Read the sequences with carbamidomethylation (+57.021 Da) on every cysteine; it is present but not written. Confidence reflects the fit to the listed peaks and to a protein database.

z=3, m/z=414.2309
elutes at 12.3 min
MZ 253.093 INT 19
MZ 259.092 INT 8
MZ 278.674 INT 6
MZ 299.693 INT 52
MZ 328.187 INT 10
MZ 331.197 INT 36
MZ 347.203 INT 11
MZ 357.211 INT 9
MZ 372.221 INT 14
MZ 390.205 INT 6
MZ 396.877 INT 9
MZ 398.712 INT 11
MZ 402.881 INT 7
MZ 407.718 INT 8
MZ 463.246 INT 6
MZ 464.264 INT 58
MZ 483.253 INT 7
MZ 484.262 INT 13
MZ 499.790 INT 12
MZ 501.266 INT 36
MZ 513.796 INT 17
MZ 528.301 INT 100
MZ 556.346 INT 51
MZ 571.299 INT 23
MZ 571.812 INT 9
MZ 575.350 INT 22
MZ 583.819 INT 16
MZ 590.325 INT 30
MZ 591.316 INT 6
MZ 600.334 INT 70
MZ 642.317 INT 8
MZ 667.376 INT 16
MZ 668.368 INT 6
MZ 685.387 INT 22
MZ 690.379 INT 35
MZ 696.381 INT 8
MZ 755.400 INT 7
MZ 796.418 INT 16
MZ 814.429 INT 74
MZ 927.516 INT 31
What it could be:
- VDVIEEPKPSK (prob. 99%)
PTMs: none | Theoretical neutral mass: 1239.6711 Da | Error: -0.2 ppm | Intensity explained: 43% | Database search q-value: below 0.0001 | Protein match: Large ribosomal subunit protein bL19 (rplS, Q1D6I1) | Position in protein: 111-121 | Species: Myxococcus xanthus | Stretches of unproven order: P7-K8, P9-K11
Peak assignments: 814.429 [y7+] | 464.264 [y8++] | 556.346 [y5+] | 331.197 [y3+] | 927.516 [y8+] | 571.299 [y10++] | 685.387 [y6+] | 513.796 [y9++] | 667.376 [y6-H2O+] | 796.418 [y7-H2O+] | 398.712 [y7-H2O++] | 328.187 [internal-DVI] | 407.718 [y7++] | 259.092 [internal-EE] | 278.674 [y5++] | 668.368 [y6-NH3+]
Likely also present: ARVEDALHATR (3+, m/z 413.56): 347.203 [y3+] | 484.262 [y4+] | 642.317 [b6+] | 755.400 [b7+]

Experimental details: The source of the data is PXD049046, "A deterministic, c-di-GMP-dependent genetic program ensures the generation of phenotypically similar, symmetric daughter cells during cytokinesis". The sample was sourced from Myxococcus xanthus. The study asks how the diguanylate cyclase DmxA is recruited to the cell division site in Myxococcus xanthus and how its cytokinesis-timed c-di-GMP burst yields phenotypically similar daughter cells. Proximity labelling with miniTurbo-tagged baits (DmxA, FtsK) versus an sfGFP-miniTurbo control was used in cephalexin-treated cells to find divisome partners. Recorded for this sample: material: cells; treatment: biotin 100 µM and cephalexin 35 µg/ml; time: 4 h; medium: 1% CTT liquid medium; extract: streptavidin enrichment of biotinylated proteins, on-bead tryptic digest. Proteolysis was carried out with trypsin. Instrument: Orbitrap Exploris 480, HCD.